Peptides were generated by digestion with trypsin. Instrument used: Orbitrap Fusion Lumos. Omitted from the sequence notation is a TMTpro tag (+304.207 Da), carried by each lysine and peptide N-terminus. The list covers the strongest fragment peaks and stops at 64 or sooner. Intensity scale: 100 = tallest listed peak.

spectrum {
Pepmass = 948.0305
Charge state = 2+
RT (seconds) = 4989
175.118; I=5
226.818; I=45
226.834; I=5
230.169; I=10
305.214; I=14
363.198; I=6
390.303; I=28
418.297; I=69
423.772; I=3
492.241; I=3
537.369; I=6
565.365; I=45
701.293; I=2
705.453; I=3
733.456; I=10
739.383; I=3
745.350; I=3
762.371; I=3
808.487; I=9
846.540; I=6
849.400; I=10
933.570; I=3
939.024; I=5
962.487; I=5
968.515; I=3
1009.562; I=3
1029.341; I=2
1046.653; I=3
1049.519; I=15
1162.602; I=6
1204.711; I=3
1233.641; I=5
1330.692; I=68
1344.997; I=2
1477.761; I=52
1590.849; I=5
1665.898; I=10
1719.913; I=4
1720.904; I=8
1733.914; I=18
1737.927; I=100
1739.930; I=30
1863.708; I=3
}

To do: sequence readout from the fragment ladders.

The precursor's neutral mass is 1894.046 Da, given m/z 948.0305 and charge 2+.

y series read C-terminus first; origin at water plus a proton (19.018):
y1 175.118: +156.100 = R
y3 363.198: +188.080 = maybe G + M, or S + T; order not shown
y4 492.241: +129.043 = E
y? 762.371: +270.130 = maybe N + R; order not shown
y? 849.400: +87.029 = S
y? 962.487: +113.087 = L/I
y? 1049.519: +87.032 = S
y? 1162.602: +113.083 = L/I
y? 1233.641: +71.039 = A
y? 1330.692: +97.051 = P
y? 1477.761: +147.069 = F
Subtract the last y ion from the whole peptide (MH+): 417.29 = L/I with the terminal +304.21

b series read N-terminus first; origin at a proton (1.007):
b1 418.297: +417.290 = L/I with the terminal +304.21
b2 565.365: +147.068 = F
b4 733.456: +168.091 = maybe A + P; order not shown
b5 846.540: +113.084 = L/I
b6 933.570: +87.030 = S
b7 1046.653: +113.083 = L/I

So far the sequence reads LFPALSLS<gap 270.130>E<gap 188.080>R, with masses in place of the unread parts. Read L as L or I.

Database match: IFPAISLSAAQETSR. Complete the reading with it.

AAQ accounts for the 270.130 gap (calc. 270.133).
TS accounts for the 188.080 gap (calc. 188.080).
Total: 1894.048 Da calculated, 1894.046 Da from the precursor.

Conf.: 99%
Ions assigned: 175.118 is y1 | 305.214 is whole tag | 363.198 is y3 | 390.303 is a1 | 418.297 is b1 | 492.241 is y4 | 537.369 is a2 | 565.365 is b2 | 733.456 is b4 | 739.383 is y14++ | 745.350 is y7-NH3 | 762.371 is y7 | 846.540 is b5 | 849.400 is y8 | 933.570 is b6 | 939.024 is parent-H2O++ | 962.487 is y9 | 1046.653 is b7 | 1049.519 is y10 | 1162.602 is y11 | 1233.641 is y12 | 1330.692 is y13 | 1477.761 is y14